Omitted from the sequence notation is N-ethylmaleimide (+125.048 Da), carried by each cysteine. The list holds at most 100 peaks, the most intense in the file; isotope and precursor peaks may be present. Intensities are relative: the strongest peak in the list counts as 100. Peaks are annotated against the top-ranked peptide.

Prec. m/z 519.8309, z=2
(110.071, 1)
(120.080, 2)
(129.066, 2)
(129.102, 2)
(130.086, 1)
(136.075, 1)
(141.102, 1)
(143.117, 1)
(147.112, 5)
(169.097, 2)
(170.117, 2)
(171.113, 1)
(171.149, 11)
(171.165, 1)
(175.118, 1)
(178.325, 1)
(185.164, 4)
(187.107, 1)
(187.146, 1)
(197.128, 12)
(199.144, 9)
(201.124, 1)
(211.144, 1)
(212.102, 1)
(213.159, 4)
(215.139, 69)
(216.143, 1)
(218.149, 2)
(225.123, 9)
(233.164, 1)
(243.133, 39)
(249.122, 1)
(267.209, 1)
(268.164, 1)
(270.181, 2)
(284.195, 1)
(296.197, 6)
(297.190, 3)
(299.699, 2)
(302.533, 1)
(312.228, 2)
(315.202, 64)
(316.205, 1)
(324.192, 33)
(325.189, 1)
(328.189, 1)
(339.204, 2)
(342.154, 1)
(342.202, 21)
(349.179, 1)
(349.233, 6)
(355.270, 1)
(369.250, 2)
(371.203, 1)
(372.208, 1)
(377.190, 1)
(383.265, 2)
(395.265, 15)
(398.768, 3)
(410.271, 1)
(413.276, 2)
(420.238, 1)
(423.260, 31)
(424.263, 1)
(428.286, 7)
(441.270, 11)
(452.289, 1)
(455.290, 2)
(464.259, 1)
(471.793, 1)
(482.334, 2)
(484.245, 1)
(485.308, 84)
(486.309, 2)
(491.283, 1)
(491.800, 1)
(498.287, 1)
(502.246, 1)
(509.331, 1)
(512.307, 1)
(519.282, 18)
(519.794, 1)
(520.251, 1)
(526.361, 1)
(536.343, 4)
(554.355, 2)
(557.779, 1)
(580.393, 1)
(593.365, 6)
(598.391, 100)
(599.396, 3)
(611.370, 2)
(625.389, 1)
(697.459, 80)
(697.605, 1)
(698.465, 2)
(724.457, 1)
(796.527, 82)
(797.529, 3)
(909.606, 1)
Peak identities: 147.11 y_1; 218.15 y_2; 315.20 y_3; 428.29 y_4; 485.31 y_5; 598.39 y_6; 299.70 y_6^2; 697.46 y_7; 349.23 y_7^2; 796.53 y_8; 398.77 y_8^2; 909.61 y_9; 243.13 b_2; 342.20 b_3; 441.27 b_4; 554.36 b_5; 611.37 b_6; 724.46 b_7; 129.10 y_1-18; 130.09 y_1-17; 201.12 y_2-17; 297.19 y_3-18; 225.12 b_2-18; 324.19 b_3-18; 423.26 b_4-18; 536.34 b_5-18; 593.37 b_6-18; 215.14 a_2; 413.28 a_4; 526.36 a_5; 141.10 int. PA-28; 143.12 int. LG-28; 169.10 int. PA; 171.11 int. LG; 171.15 int. VV-28; 185.16 int. IV-28; 199.14 int. VV; 211.14 int. LP; 213.16 int. IV; 268.16 int. GLP; 270.18 int. VLG; 284.20 int. LGL; 312.23 int. IVV; 339.20 int. GLPA; 369.25 int. VVLG; 383.27 int. VLGL; 216.14 a_2 M+1; 316.21 y_3 M+1; 424.26 b_4-18 M+1; 486.31 y_5 M+1; 599.40 y_6 M+1; 698.47 y_7 M+1; 797.53 y_8 M+1
Ranking:
1) EIVVLGLPAK, probability 99%
Elemental formula: C49H87N11O13 | Monoisotopic mass: 1037.6485 Da | Cleavages seen: 9 of 9 | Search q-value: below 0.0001

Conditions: Organisms in this study: Yarrowia lipolytica and Rhodotorula toruloides. Experimental condition: strain: IFO0880; material: cells; method: label-free data-dependent acquisition, Orbitrap Fusion Lumos. Digest: trypsin. The fragments were produced by HCD.